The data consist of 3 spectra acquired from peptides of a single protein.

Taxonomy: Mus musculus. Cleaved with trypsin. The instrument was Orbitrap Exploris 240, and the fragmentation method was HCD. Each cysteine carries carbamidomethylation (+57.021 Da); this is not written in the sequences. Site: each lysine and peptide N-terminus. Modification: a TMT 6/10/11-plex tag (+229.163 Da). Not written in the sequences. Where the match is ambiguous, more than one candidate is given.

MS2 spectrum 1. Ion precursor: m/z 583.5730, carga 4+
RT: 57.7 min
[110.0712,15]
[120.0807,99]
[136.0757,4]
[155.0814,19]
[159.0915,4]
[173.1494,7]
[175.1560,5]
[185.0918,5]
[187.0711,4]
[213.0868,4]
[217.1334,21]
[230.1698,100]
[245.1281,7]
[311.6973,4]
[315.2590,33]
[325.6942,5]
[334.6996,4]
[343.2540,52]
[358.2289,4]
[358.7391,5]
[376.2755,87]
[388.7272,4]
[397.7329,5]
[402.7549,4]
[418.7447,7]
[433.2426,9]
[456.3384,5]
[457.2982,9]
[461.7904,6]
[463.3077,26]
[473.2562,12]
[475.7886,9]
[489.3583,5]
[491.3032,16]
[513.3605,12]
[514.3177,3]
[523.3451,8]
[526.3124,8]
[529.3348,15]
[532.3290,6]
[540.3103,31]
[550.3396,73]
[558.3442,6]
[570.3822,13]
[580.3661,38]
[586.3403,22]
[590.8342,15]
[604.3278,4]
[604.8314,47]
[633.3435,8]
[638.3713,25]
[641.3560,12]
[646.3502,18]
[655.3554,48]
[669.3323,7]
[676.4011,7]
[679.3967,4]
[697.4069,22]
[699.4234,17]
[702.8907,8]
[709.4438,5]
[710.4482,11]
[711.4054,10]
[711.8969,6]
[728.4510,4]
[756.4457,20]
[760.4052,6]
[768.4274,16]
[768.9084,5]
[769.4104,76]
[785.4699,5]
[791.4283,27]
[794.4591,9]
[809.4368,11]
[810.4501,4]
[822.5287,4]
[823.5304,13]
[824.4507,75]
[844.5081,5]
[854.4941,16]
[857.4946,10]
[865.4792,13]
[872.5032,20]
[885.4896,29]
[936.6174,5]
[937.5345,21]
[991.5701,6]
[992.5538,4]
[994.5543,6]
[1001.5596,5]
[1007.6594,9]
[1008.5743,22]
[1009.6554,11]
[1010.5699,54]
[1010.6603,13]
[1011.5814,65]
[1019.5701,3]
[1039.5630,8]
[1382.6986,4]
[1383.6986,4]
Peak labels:
y1 376.28
y2 463.31
y3 550.34
y4 697.41
y5 794.46
y5++ 397.73
b2++ 358.74
b4++ 475.79
b5++ 540.31
b6++ 604.83
b7++ 655.36
b8++ 711.90
b9++ 769.41
y3-H2O 532.33
y4-H2O 679.40
y5-H2O++ 388.73
b7-H2O++ 646.35
b8-H2O++ 702.89
b9-H2O++ 760.41
immonium F 120.08
tag ion 230.17
Peptide call: KESFEETLDPFSSK [0.99]

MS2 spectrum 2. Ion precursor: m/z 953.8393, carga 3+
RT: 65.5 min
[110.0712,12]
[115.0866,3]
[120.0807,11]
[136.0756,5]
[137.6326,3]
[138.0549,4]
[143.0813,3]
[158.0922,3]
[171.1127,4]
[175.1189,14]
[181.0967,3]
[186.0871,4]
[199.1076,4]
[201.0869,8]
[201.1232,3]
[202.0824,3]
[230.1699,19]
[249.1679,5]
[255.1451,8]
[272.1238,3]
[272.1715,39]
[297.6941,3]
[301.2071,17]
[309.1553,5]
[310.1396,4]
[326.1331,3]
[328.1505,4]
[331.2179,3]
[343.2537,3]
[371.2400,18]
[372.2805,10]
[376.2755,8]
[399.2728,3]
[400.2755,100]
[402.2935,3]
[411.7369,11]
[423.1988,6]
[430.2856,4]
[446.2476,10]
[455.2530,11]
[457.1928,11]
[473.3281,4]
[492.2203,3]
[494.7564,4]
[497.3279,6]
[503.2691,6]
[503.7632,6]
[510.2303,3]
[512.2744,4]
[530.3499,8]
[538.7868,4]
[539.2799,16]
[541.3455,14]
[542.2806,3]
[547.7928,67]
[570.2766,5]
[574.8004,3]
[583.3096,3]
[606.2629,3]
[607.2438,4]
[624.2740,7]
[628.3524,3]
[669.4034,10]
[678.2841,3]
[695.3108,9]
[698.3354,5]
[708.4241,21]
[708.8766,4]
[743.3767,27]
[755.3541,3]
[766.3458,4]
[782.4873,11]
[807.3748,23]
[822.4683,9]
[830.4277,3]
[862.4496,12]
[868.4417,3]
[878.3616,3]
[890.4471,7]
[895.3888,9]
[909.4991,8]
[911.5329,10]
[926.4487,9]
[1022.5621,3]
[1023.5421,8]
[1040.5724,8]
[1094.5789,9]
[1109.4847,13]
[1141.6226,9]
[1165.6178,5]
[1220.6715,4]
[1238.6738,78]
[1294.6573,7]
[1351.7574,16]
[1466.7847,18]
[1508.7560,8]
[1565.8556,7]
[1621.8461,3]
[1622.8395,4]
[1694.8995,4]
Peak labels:
y1 175.12
y2 272.17
y3 371.24
y5 541.35
y6 669.40
y7 782.49
y8 911.53
y9 1040.57
y10 1141.62
y11 1238.67
y12 1351.76
y13 1466.78
y14 1565.86
y15 1694.90
b1 301.21
b2 400.28
b3 497.33
b5 708.42
b6 822.47
b7 909.50
b8 1023.54
b9 1094.58
b10 1165.62
b11 1294.66
b13 1508.76
b14 1621.85
y1-NH3 158.09
y2-NH3 255.15
y9-H2O 1022.56
y9-NH3++ 512.27
y11-H2O 1220.67
a2 372.28
int AA-CO 115.09
int AA 143.08
int GL 171.11
int PT-H2O 181.10
int NA 186.09
int PT 199.11
int AE 201.09
int NS 202.08
int AAE 272.12
int PPN 309.16
int PTE-H2O 310.14
int PTE 328.15
int PPNN 423.20
int PTEE 457.19
int PPNNS 510.23
int PTEEL 570.28
int PPNNSN 624.27
int PTEELQ 698.34
tag ion 230.17
b14 isotope 1622.84
Peptide call: AVPPNNSNAAEVDLPTEELQGLVPR [0.99]

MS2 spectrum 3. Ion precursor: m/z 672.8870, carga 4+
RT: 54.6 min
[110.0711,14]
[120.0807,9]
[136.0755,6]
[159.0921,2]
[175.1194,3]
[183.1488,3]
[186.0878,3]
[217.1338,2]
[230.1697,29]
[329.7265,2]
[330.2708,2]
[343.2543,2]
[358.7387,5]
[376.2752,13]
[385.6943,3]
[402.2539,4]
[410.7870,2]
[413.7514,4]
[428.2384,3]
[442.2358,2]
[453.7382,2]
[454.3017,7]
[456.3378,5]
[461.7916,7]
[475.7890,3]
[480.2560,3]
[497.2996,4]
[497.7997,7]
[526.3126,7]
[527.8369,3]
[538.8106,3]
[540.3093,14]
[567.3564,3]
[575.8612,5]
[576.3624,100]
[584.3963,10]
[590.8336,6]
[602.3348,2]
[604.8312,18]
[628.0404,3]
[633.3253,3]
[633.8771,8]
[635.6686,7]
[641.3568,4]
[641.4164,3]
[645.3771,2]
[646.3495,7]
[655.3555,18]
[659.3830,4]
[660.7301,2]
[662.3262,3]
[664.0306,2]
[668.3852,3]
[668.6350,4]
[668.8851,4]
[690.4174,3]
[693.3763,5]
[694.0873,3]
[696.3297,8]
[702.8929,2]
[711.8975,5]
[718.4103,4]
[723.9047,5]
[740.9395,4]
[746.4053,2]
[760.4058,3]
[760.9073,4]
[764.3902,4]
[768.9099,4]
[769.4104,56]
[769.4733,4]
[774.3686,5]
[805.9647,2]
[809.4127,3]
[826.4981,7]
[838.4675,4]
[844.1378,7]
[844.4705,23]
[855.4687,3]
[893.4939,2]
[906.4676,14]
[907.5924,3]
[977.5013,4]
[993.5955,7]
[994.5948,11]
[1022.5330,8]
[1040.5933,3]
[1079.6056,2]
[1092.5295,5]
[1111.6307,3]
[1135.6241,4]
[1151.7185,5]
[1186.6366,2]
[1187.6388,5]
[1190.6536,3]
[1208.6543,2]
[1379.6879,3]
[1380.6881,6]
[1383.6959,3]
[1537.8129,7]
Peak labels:
y1 376.28
y3++ 410.79
y4 907.59
y4++ 454.30
y5++ 527.84
y6 1151.72
y6++ 576.36
y7++ 633.88
y8++ 690.42
y9++ 740.94
b2++ 358.74
b3++ 402.25
b4++ 475.79
b5 1079.61
b5++ 540.31
b6 1208.65
b6++ 604.83
b7++ 655.36
b8++ 711.90
b9 1537.81
b9++ 769.41
y6-H2O++ 567.36
b6-H2O 1190.65
b7-H2O++ 646.35
b8-H2O++ 702.89
b9-H2O++ 760.41
parent-H2O++++ 668.39
parent-NH3++++ 668.64
immonium F 120.08
tag ion 230.17
parent-NH3++++ isotope 668.89
b9-H2O++ isotope 760.91
Peptide call: KESFEETLDPFSSKK [0.99]

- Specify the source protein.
  Coagulation factor XIII A chain (F13a1, Q8BH61).

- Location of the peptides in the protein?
  AVPPNNSNAAEVDLPTEELQGLVPR (14-38), KESFEETLDPFSSK (571-584), KESFEETLDPFSSKK (571-585).

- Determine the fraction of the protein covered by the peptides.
  The sequence coverage is 40 of 732 residues, equal to 5%.